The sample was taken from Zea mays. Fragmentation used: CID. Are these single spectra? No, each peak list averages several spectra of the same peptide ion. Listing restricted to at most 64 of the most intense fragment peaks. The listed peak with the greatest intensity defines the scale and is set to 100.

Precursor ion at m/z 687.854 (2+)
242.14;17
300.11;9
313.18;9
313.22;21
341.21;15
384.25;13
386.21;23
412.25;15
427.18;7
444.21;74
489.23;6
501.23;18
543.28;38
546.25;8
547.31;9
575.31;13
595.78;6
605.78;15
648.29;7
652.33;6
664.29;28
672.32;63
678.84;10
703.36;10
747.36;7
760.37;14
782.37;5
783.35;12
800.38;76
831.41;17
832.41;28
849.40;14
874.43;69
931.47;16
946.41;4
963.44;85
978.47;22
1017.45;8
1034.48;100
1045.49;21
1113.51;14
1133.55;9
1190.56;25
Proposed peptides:
- ALGVAYQEVPDGR	very strong, 99%
Modified residues: none
Monoisotopic mass: 1373.6939 Da
Share of listed intensity explained: 70%
Bonds covered: 9 of 12
Peak identities: b_3 (242.14), a_4 (313.22), b_4 (341.21), a_5 (384.25), b_5 (412.25), y_4-NH3 (427.18), y_4 (444.21), y_5 (543.28), a_6 (547.31), b_6 (575.31), y_11++ (595.78), y_12++ (652.33), y_6 (672.32), precursor-H2O++ (678.84), b_7 (703.36), y_7-H2O (782.37), y_7-NH3 (783.35), y_7 (800.38), b_8 (832.41), b_9 (931.47), y_8-NH3 (946.41), y_8 (963.44), y_9-NH3 (1017.45), y_9 (1034.48), y_10 (1133.55), y_11 (1190.56)